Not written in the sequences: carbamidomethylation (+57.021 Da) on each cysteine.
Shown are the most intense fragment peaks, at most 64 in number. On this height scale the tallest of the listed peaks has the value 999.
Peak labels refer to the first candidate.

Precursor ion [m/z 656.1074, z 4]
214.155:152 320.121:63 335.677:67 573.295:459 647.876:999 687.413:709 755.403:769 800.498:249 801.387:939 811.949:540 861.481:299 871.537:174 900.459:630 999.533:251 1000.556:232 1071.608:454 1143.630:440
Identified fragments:
y10	1143.63
y14(2+)	755.40
y15(2+)	811.95
y16(2+)	861.48
b5	573.30
b6(2+)	335.68
b7	801.39
b8	900.46
b9	999.53
Proposed sequence: RSLDTPMVVLGTAHPVKFPEAVEK
Confidence in the match: 90%
Elemental formula: C118H193N31O34S
Calculated mass: 2620.4047 Da
Precursor mass error: -1.6 ppm
Matched intensity: 59%
Backbone bonds with an ion: 7 of 23
Species: Pseudomonas putida
Observed mass: 2620.400 Da

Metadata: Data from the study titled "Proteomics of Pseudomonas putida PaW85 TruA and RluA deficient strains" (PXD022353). Sample origin: Pseudomonas putida KT2440. Conditions of this sample: strain: PaW85 (KT2440 isogenic); material: whole cells; genotype: truA deletion; medium: M9 glucose + casamino acids; time: mid-log phase. For digestion, trypsin was used. Acquisition instrument: LTQ Orbitrap XL.